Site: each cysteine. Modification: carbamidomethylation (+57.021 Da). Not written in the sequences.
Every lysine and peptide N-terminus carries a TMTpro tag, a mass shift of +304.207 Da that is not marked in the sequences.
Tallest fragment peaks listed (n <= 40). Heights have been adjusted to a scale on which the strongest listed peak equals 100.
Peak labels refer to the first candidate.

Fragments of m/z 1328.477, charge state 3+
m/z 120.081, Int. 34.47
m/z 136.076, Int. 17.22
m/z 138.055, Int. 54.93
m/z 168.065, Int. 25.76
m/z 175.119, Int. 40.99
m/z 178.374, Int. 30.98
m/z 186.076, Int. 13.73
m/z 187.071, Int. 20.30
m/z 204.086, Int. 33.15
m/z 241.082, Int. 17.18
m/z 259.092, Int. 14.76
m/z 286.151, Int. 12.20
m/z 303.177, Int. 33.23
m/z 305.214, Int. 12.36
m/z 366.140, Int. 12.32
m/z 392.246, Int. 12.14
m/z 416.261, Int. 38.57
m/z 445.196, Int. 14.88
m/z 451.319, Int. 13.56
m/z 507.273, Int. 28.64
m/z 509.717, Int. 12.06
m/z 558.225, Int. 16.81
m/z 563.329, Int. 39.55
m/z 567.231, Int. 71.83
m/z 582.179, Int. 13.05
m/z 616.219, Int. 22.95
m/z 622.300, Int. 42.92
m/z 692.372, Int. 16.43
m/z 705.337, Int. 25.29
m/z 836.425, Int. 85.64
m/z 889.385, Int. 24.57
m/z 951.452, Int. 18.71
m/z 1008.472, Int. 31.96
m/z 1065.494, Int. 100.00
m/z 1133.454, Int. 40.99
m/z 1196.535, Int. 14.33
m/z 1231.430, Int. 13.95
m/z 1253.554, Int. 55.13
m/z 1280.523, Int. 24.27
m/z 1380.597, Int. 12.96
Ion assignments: 120.081 (immonium F) | 175.119 (y1) | 187.071 (GE internal) | 241.082 (EE-H2O internal) | 259.092 (EE internal) | 286.151 (y2-NH3) | 303.177 (y2) | 305.214 (cleaved tag) | 392.246 (b1) | 416.261 (y3) | 507.273 (b2) | 563.329 (y4) | 622.300 (b3) | 692.372 (y5) | 705.337 (b4-H3PO4) | 836.425 (y7) | 951.452 (y8) | 1008.472 (y9) | 1065.494 (y10) | 1196.535 (y11) | 1231.430 (b8-H3PO4) | 1253.554 (y12)
Best match: SDDT(+79.97)S(+79.97)DEDFVEEAGEEDGGS(+79.97)DGMGGDGSEFLQR (confidence 95%)
Modified residues: phosphorylation on T4, phosphorylation on S5 and phosphorylation on S20
Chemical formula: C144[13C]7H227N38[15N]2O78P3S
Matched intensity: 61%
Protein: Protein HEXIM1 (Hexim1, Q8R409)
Taxon: Mus musculus
Order not fixed by the main ion series: T4-D21, G27-S28

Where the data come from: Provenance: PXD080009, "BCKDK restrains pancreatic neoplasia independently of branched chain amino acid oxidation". The sample originates from Mus musculus. The sample: material: pancreas tissue; extract: phosphopeptide enrichment (Fe-NTA). Digestion protease: trypsin. These are HCD spectra acquired on Orbitrap Fusion Lumos.